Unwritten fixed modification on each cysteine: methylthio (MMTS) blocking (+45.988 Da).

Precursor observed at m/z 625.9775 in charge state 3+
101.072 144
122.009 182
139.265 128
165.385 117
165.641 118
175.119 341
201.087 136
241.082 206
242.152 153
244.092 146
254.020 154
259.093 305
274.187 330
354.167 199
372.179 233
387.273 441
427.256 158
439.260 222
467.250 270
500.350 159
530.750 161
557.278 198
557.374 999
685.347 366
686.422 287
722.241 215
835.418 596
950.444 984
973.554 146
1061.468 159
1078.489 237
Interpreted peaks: immonium Q 101.072, y1 175.119, internal-AE 201.087, b2-H2O 241.082, internal-LQ 242.152, internal-QD 244.092, b2 259.093, y2 274.187, b3-H2O 354.167, b3 372.179, y3 387.273, internal-ELIA 427.256, b4-H2O 467.250, y4 500.350, y9-H2O²⁺ 530.750, y5 557.374, b6 685.347, y6 686.422, y7 835.418, y8 950.444, y9-NH3 1061.468, y9 1078.489
Candidates:
- EELIAELQDCEGLIVR (prob. 99%)
Molecular formula: C79H134N20O28S2 | Calculated mass: 1874.9118 Da | Mass error: -0.6 ppm | Intensity explained: 83% | Observed mass: 1874.911 Da | Order not shown by the fragments: I4-E6

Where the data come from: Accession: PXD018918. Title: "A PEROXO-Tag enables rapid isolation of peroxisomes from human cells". The sample was sourced from Homo sapiens. The sample: strain: HEK293T; material: whole-cell lysate; extract: none (whole-cell digest); pool: Control-PEROXO and HA-PEROXO cells combined, high pH fractionated. Proteins were proteolysed with trypsin. The instrument used was Q Exactive HF-X.